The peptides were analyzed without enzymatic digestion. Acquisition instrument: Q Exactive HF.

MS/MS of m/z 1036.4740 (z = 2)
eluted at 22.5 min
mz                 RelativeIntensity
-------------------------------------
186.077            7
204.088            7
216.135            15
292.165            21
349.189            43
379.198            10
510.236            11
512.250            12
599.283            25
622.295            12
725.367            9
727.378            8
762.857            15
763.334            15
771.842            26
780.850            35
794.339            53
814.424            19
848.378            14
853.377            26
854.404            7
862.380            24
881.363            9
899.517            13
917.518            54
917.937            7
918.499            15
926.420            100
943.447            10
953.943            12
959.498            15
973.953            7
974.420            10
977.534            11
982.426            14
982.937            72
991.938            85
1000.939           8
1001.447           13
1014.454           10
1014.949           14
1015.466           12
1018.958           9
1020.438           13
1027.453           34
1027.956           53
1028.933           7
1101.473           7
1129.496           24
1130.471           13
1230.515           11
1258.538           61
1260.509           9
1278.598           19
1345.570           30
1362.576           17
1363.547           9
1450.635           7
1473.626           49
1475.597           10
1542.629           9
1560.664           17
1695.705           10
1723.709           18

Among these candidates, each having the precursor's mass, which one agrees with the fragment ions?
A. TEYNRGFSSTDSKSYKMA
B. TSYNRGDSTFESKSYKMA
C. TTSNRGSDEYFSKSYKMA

TSYNRGDSTFESKSYKMA, listed as B. The counts of b and y ions that match are 14 for A, 22 for B and 14 for C.

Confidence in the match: confident
Annotated peaks: y3 = 349.189 | y4 = 512.250 | y5 = 599.283 | y6 = 727.378 | y7 = 814.424 | y8 = 943.447 | y11 = 1278.598 | y13 = 1450.635 | b5 = 622.295 | b7 = 794.339 | b8 = 881.363 | b9 = 982.426 | b10 = 1129.496 | b11 = 1258.538 | b12 = 1345.570 | b13 = 1473.626 | b14 = 1560.664 | b14++ = 780.850 | b15 = 1723.709 | b15++ = 862.380 | b16++ = 926.420 | b17++ = 991.938 | b14-H2O = 1542.629 | b14-H2O++ = 771.842 | b15-H2O++ = 853.377 | b16-NH3++ = 917.937 | b17-H2O++ = 982.937 | p-H2O++ = 1027.453 | p-NH3++ = 1027.956 | int SK = 216.135 | int YK = 292.165 | int KSY = 379.198 | int SYKM = 510.236